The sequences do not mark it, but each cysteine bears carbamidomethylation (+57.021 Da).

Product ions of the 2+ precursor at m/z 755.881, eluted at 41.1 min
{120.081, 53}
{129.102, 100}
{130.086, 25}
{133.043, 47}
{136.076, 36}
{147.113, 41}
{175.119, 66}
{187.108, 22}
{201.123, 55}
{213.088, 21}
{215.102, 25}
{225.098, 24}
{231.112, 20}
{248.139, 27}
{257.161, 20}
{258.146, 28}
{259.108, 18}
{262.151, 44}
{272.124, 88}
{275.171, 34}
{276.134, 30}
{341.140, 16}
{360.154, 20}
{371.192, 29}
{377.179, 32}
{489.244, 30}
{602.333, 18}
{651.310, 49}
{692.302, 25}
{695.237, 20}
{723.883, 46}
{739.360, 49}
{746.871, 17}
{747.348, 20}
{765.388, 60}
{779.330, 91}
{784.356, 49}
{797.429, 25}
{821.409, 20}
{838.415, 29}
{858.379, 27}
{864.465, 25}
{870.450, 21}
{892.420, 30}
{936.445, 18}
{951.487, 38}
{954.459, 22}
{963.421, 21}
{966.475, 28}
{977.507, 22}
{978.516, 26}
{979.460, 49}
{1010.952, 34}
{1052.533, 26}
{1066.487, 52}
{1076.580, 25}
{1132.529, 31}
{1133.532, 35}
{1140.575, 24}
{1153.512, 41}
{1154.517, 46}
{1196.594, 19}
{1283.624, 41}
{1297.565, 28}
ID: DGVVVETDRM[Oxidation]FVK (fairly high)
PTMs: oxidation on M10 | Molecular formula: C65H107N17O22S | Calculated monoisotopic mass: 1509.7497 Da | Cleavages seen: 3 of 12 | Protein's organism: Dicentrarchus labrax | Observed mass: 1509.747 Da
Marked peaks:
| m/z | ion |
|---|---|
| 147.113 | y1 |
| 1140.575 | y9 |
| 272.124 | b3 |
| 371.192 | b4 |
| 129.102 | y1-H2O |
| 130.086 | y1-NH3 |
| 977.507 | y8-CH4SO |
| 1076.580 | y9-CH4SO |
| 954.459 | b9-NH3 |
| 723.883 | parent-CH4SO++ |
| 746.871 | parent-H2O++ |
| 120.081 | Imm-F |
| 978.516 | y8-CH4SO isotope |
Likely interfering peptide: EVSGSTSVYLGQER (2+, m/z 756.37): y1 175.119, y4 489.244, b8 747.348, y6 765.388, y8 951.487, y9 1052.533, y11 1196.594, y12 1283.624

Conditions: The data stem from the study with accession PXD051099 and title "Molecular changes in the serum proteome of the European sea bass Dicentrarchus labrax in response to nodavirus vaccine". Material from Dicentrarchus labrax was analysed. Conditions of this sample: material: blood serum. Proteins were proteolysed with trypsin. Recorded on Orbitrap Exploris 480.